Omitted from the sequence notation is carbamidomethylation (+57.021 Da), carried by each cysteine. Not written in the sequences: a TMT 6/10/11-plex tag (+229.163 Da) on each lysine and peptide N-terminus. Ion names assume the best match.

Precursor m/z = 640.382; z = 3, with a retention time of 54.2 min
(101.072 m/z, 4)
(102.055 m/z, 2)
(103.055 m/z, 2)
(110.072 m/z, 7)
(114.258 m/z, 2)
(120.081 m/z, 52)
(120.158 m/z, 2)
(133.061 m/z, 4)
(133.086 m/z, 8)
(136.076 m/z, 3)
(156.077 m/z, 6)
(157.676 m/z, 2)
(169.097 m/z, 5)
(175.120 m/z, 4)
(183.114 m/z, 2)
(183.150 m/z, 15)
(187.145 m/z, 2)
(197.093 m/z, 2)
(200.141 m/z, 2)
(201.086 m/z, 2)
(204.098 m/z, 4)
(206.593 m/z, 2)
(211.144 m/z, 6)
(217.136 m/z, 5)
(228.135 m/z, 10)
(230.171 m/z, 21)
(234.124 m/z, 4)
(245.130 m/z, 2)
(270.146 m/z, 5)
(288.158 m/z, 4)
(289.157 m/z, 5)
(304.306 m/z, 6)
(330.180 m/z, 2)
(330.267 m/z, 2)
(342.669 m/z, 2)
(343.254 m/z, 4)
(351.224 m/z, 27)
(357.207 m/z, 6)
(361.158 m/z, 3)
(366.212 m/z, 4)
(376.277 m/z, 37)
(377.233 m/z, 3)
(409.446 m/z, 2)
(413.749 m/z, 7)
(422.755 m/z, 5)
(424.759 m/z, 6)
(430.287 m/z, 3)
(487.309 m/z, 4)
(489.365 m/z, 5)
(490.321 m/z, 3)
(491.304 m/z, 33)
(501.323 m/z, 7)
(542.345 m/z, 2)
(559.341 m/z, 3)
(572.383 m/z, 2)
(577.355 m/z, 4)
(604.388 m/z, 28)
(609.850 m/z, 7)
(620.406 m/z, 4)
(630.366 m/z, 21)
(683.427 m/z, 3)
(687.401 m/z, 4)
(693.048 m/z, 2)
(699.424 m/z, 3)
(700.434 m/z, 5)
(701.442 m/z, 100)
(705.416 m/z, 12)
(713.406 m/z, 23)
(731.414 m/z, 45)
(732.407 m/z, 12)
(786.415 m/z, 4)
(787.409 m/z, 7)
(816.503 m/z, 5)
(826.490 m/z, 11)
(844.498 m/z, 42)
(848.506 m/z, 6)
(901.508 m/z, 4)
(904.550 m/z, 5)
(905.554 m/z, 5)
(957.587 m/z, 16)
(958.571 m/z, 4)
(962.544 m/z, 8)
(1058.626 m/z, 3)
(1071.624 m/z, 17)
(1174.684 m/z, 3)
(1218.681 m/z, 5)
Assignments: 376.277 -> y1 +K, 491.304 -> y2 +D, 604.388 -> y3 +L, 701.442 -> y4 +P, 351.224 -> y4^2, 848.506 -> y5 +F, 424.759 -> y5^2, 962.544 -> y6 +N, 430.287 -> b2 +SL, 501.323 -> b3 +A, 630.366 -> b4 +E, 731.414 -> b5 +T, 844.498 -> b6 +L, 957.587 -> b7 +L, 1071.624 -> b8 +N, 1218.681 -> b9 +F, 683.427 -> y4-H2O, 713.406 -> b5-H2O, 826.490 -> b6-H2O, 816.503 -> a6, 183.150 -> internal PL-CO, 200.141 -> internal LN-CO, 201.086 -> internal AE, 211.144 -> internal PL, 217.136 -> internal FP-CO, 228.135 -> internal LN, 245.130 -> internal FP, 102.055 -> imm. E, 120.081 -> imm. F, 230.171 -> whole tag
Possible peptides: {"SLAETLLNFPLDK": "firm"}
PTMs: only the fixed ones; Monoisotopic mass: 1918.1181 Da; Bonds covered: 11 of 12; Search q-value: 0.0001; Protein match: Exonuclease 3'-5' domain-containing protein 2 (Exd2, B2GUW4); Position in protein: 236-248; Taxon: Rattus norvegicus; Neutral mass: 1918.124 Da

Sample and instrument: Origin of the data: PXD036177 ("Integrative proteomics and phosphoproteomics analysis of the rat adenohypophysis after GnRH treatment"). Material from Rattus norvegicus was analysed. Conditions of this sample: material: adenohypophysis; multiplexed conditions: negative control and GnRH (gonadorelin) treated. The proteins had been digested by trypsin. The spectra come from Q Exactive HF, and fragmentation was by HCD.